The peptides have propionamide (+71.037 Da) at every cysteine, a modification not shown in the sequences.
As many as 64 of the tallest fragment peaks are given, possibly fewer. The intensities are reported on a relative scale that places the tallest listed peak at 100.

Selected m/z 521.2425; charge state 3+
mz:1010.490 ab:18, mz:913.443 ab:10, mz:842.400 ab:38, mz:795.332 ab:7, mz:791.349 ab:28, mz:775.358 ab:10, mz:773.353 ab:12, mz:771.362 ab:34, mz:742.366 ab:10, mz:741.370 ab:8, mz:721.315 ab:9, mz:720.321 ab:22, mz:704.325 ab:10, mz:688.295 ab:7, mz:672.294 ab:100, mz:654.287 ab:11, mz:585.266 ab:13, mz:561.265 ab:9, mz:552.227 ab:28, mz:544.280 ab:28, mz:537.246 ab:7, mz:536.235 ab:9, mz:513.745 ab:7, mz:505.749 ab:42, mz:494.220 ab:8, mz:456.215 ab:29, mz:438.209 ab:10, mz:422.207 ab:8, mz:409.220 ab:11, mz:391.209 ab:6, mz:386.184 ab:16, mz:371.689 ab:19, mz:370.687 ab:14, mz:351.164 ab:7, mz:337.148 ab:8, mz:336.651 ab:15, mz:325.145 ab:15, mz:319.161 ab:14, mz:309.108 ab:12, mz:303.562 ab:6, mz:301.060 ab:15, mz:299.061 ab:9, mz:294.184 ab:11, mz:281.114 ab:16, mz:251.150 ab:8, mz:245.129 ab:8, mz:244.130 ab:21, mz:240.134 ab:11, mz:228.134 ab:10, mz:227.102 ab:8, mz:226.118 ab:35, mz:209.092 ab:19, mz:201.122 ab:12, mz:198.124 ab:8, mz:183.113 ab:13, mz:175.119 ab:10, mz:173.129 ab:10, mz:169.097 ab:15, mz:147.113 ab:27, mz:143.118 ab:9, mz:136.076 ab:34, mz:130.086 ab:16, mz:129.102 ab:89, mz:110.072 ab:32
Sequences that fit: no reliable match

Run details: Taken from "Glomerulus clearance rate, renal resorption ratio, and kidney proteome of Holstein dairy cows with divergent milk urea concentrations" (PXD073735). Organism: Bos taurus. Sample details: strain: German Holstein; material: kidney cortex and medulla; medium: total mixed ration, 15% crude protein. The protease used was trypsin. Instrument | Q Exactive HF.